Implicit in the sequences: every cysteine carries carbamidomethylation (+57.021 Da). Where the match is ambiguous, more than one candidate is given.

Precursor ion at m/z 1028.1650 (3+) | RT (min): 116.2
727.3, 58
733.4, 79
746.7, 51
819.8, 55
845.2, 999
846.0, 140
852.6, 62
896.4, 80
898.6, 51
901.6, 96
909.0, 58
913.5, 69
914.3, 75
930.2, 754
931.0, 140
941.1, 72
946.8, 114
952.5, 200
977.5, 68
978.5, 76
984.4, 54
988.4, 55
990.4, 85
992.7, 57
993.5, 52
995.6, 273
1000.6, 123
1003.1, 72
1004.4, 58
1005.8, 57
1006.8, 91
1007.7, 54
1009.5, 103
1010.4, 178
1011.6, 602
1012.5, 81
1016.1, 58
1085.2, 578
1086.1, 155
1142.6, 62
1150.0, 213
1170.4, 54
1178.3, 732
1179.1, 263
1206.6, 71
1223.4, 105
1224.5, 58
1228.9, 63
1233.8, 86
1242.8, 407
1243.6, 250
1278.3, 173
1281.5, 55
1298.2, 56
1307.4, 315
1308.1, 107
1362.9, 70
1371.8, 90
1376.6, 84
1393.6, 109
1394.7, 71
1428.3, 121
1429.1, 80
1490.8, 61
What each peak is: [(977.5, "y8"), (845.2, "y15++"), (901.6, "y16++ +I"), (930.2, "y17++ +G"), (1011.6, "y18++ +Y"), (1085.2, "y19++ +F"), (1150.0, "y20++ +E"), (1178.3, "y21++ +G"), (1242.8, "y22++ +E"), (1307.4, "y23++ +E"), (1428.3, "y25++ +NQ"), (990.4, "y26+++ +L"), (727.3, "b6"), (913.5, "b8 +GE"), (1223.4, "b10 +FY"), (1393.6, "b12 +GI"), (1490.8, "b13 +P"), (896.4, "b8-NH3"), (1206.6, "b10-NH3"), (1376.6, "b12-NH3"), (1224.5, "b10 13C"), (1394.7, "b12 13C")]
First choice: LLNQEEGEFYGIPVTDDAIANM(+15.99)NDLRK picked at isotope +1 (prob. 0.85)
Modifications: oxidation on M22
Formula: C133H209N35O47S
Monoisotopic mass: 3080.4761 Da
Observed mass: 3081.473 Da (M+1 peak)
Residues the ladder does not order: N3-Q4, V14-I19, A20-K27

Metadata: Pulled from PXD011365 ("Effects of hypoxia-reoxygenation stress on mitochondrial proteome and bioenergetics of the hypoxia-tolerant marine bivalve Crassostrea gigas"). Material from Magallana gigas was analysed. Recorded for this sample: material: gill mitochondria; extract: phosphoprotein-enriched mitochondrial proteins. Cleavage enzyme: trypsin. Which fragmentation method? CID. The fragment scans are low resolution (about ±0.5 m/z).